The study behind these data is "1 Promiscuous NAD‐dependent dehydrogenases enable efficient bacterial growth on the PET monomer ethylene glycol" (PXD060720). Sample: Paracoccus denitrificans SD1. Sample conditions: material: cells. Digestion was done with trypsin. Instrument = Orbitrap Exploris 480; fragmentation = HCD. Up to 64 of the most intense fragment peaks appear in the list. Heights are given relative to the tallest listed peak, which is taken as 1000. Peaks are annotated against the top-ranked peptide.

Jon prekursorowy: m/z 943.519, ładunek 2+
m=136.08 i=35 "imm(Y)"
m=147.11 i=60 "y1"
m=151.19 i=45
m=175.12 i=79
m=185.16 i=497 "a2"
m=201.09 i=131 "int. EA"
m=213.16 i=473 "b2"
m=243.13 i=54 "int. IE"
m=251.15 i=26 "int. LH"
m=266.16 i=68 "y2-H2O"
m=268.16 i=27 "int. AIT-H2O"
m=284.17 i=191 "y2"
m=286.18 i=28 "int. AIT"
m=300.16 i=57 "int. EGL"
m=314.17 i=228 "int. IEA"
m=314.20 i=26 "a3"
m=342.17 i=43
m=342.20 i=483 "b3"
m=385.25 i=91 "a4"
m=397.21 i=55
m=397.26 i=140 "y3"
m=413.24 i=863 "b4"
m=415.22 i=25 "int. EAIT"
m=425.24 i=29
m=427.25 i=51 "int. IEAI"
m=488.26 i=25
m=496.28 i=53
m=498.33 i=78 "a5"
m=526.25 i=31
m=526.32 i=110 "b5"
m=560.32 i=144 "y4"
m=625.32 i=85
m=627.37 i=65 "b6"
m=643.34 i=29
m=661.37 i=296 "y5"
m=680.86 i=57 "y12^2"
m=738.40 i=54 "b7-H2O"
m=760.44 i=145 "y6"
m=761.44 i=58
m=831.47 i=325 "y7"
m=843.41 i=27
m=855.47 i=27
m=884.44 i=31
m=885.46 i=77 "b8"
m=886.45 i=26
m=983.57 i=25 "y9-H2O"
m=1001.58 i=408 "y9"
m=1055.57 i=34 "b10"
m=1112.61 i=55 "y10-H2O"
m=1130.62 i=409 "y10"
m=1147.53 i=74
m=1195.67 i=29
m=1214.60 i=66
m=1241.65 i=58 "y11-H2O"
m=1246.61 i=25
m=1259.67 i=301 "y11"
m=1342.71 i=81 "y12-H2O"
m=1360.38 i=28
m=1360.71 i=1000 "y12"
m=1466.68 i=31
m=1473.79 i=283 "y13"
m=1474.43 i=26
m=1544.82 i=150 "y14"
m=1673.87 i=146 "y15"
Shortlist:
#1 VIEAITEEGLAVTYLHK - very strong
Formula: C86H140N20O27 | Calculated monoisotopic mass: 1885.0197 Da | Bonds covered: 14 of 16 | Source protein: Valine--tRNA ligase (valS, A1B4H8) | Residues: 386-402 | Observed mass: 1885.023 Da